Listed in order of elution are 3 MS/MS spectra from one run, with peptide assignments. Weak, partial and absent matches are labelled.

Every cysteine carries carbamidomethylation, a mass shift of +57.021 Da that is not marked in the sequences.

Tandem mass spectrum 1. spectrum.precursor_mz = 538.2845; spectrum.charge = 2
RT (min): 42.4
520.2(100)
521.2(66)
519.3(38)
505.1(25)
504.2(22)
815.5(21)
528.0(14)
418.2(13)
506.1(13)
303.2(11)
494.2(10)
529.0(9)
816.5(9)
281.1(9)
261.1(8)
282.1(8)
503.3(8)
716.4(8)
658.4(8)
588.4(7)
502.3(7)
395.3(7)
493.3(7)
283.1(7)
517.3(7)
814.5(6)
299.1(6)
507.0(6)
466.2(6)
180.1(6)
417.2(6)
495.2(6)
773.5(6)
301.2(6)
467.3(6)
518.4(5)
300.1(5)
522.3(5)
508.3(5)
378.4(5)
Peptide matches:
1. LM(+15.99)VQAVN(+0.98)QR: 0.70
Explained peaks:
520.2(100) "none"
521.2(66) "none"
519.3(38) "none"
505.1(25) "none"
504.2(22) "none"
815.5(21) "y7"
528.0(14) "none"
418.2(13) "y3"
506.1(13) "none"
303.2(11) "y2"
494.2(10) "none"
529.0(9) "none"
816.5(9) "y7 M+1"
281.1(9) "none"
261.1(8) "b2"
282.1(8) "none"
503.3(8) "none"
716.4(8) "y6"
658.4(8) "b6"
588.4(7) "y5"
502.3(7) "none"
395.3(7) "none"
493.3(7) "none"
283.1(7) "none"
517.3(7) "y4"
814.5(6) "none"
299.1(6) "none"
507.0(6) "none"
466.2(6) "none"
180.1(6) "none"
417.2(6) "none"
495.2(6) "none"
773.5(6) "b7"
301.2(6) "none"
467.3(6) "none"
518.4(5) "none"
300.1(5) "none"
522.3(5) "none"
508.3(5) "none"
378.4(5) "none"

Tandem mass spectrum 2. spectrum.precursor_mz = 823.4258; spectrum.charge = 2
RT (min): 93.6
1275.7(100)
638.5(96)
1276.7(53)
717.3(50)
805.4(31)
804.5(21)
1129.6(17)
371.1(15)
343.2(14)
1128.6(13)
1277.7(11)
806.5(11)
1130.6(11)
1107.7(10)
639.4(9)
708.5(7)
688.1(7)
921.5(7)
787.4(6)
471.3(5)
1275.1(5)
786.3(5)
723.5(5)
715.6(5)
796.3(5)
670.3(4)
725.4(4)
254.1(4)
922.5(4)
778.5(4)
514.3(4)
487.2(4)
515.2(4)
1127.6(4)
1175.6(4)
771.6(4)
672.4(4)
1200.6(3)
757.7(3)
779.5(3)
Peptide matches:
1. ISAVPAN(+0.98)AFDSTPNLK: 0.85
Explained peaks:
1275.7(100) "y12"
638.5(96) "y12++"
1276.7(53) "y12 M+1"
717.3(50) "none"
805.4(31) "none"
804.5(21) "none"
1129.6(17) "none"
371.1(15) "b4"
343.2(14) "a4"
1128.6(13) "none"
1277.7(11) "none"
806.5(11) "none"
1130.6(11) "none"
1107.7(10) "y10"
639.4(9) "none"
708.5(7) "b8-NH3"
688.1(7) "y13++"
921.5(7) "y8"
787.4(6) "none"
471.3(5) "y4"
1275.1(5) "none"
786.3(5) "none"
723.5(5) "y14++"
715.6(5) "none"
796.3(5) "none"
670.3(4) "none"
725.4(4) "b8"
254.1(4) "b3-H2O"
922.5(4) "y8 M+1"
778.5(4) "none"
514.3(4) "none"
487.2(4) "none"
515.2(4) "none"
1127.6(4) "none"
1175.6(4) "b12"
771.6(4) "none"
672.4(4) "none"
1200.6(3) "none"
757.7(3) "none"
779.5(3) "none"

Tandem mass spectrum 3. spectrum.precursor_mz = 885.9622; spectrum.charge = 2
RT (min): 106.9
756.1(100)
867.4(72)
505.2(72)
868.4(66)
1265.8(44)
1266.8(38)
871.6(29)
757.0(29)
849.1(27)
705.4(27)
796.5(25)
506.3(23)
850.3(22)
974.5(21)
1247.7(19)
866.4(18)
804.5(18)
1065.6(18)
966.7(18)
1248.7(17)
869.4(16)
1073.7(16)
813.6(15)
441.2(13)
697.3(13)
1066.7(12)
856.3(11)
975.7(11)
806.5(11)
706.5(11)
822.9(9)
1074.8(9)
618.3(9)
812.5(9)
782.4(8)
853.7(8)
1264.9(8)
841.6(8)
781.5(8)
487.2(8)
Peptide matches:
1. SGDPGPSVVGLVSIP(+15.99)GMGK via the M+1 peak: 0.80
2. SGDPGPSVVGLVSIPGM(+15.99)GK via the M+1 peak: 0.20
The doubt is over which residue is modified.
Explained peaks under the best match:
756.1(100) "y16++"
867.4(72) "none"
505.2(72) "y5"
868.4(66) "none"
1265.8(44) "b14"
1266.8(38) "b14 M+1"
871.6(29) "none"
757.0(29) "none"
849.1(27) "none"
705.4(27) "y7"
796.5(25) "b9"
506.3(23) "y5 M+1"
850.3(22) "none"
974.5(21) "y10"
1247.7(19) "b14-H2O"
866.4(18) "none"
804.5(18) "y8"
1065.6(18) "b12"
966.7(18) "b11"
1248.7(17) "b14-H2O M+1"
869.4(16) "none"
1073.7(16) "y11"
813.6(15) "y17++"
441.2(13) "none"
697.3(13) "b8"
1066.7(12) "b12 M+1"
856.3(11) "none"
975.7(11) "y10 M+1"
806.5(11) "none"
706.5(11) "y7 M+1"
822.9(9) "none"
1074.8(9) "y11 M+1"
618.3(9) "y6"
812.5(9) "none"
782.4(8) "none"
853.7(8) "none"
1264.9(8) "none"
841.6(8) "none"
781.5(8) "none"
487.2(8) "y5-H2O"

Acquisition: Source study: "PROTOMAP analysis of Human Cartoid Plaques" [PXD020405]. Sample source (organism): Homo sapiens. The study compares the proteome of ruptured (ulcerated) regions of human carotid atherosclerotic plaques with stable plaque tissue from the same specimens, using the PROTOMAP approach. Conditions of this sample: material: carotid atherosclerotic plaque tissue; clinical group: carotid atherosclerosis; method: SDS-PAGE in-gel tryptic digest, label-free LC-MS/MS; fraction: gel band 6. The protease used was trypsin. Fragmented using CID. Fragment masses are of low resolution, good to about 0.5 m/z.